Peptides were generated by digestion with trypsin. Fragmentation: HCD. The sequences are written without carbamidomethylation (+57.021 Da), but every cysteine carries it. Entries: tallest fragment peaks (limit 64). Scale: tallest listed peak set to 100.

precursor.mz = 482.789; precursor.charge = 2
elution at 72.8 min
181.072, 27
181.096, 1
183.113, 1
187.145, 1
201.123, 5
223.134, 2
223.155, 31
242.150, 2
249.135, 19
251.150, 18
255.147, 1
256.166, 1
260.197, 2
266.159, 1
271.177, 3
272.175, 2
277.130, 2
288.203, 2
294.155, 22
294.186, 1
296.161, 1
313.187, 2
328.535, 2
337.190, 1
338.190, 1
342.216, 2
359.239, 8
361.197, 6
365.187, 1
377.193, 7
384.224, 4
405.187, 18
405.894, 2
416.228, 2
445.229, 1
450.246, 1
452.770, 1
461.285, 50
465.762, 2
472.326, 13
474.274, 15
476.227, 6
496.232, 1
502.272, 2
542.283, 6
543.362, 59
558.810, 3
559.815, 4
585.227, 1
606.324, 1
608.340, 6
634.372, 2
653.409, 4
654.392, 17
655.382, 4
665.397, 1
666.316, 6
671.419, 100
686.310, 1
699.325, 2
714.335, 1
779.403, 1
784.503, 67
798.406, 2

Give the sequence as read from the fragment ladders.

The precursor's neutral mass is 963.563 Da, given m/z 482.789 and charge 2+.

y fragments, read from the C-terminus, starting with one water and one proton (19.018):
y2 288.203: +269.185 = maybe L/I + R; order not shown
y3 359.239: +71.036 = A
y4 472.326: +113.087 = L/I
y5 543.362: +71.036 = A
y6 671.419: +128.057 = Q
y7 784.503: +113.084 = L/I
Taking the last y ion from MH+ leaves 180.07 = H with the terminal +43.01

The b series goes from the N-terminus, and its starting value is a proton (1.007):
b1 181.072: +180.065 = H with the terminal +43.01
b2 294.155: +113.083 = L/I

These steps get as far as [+43.0058]-HLQALA<gap 269.185>, leaving the gaps open. Read L as L or I.

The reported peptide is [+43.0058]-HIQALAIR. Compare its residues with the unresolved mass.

The gap of 269.185 is IR, calculated 269.185.
The peptide's calculated mass is 963.561 Da.

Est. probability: 0.99
What each peak is: b(1)+ 181.072 | int. IQ 242.150 | int. ALA 256.166 | a(2)+ 266.159 | y(2)-NH3+ 271.177 | y(2)+ 288.203 | b(2)+ 294.155 | int. IQA 313.187 | y(3)-NH3+ 342.216 | y(3)+ 359.239 | int. QALA 384.224 | b(3)-NH3+ 405.187 | y(4)+ 472.326 | prec-NH3++ 474.274 | b(4)-NH3+ 476.227 | y(5)+ 543.362 | y(6)-NH3+ 654.392 | y(6)+ 671.419 | y(7)+ 784.503